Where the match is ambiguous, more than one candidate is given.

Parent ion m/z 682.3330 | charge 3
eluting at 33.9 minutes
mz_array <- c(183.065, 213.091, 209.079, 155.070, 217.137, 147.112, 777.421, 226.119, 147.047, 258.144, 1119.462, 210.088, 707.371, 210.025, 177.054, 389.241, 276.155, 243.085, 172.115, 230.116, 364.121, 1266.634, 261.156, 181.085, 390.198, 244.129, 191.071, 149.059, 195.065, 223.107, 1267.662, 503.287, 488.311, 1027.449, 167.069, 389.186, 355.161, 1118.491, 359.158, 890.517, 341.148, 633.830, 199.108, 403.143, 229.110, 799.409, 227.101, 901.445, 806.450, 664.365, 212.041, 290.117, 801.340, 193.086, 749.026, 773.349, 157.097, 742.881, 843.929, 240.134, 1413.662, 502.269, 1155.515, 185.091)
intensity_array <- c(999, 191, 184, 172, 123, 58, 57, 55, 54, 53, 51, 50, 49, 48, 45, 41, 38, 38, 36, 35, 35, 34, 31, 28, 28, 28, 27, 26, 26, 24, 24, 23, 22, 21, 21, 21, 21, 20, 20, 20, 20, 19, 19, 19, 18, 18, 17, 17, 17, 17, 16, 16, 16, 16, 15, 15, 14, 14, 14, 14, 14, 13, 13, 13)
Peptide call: DKDTTFAPEQISAMVLEK, carrying a sodium ion in place of a proton (+21.982 Da) at an undetermined site, fairly confident, 90%
Protein: Endoplasmic reticulum chaperone BIP (PF3D7_0917900, Q8I2X4)
Position in protein: 133-150
Taxon: Plasmodium falciparum
Identified fragments: 147.112 (y1); 276.155 (y2); 389.241 (y3); 488.311 (y4); 777.421 (y7); 890.517 (y8); 1266.634 (y11); 633.830 (y11++); 742.881 (y13++); 843.929 (y15++); 901.445 (y16++); 244.129 (b2); 359.158 (b3); 1027.449 (b9); 1155.515 (b10); 258.144 (y2-H2O); 226.119 (b2-H2O); 227.101 (b2-NH3); 341.148 (b3-H2O)

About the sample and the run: The specimen is from Plasmodium falciparum 3D7. Sample conditions: genotype: episomal PfRbx1-myc expression; treatment: Myc-Trap immunoprecipitation; extract: anti-Myc immunoprecipitate eluate. Enzyme used for proteolysis: trypsin. The peptide ions were fragmented by HCD; the mass spectrometer was Q Exactive HF.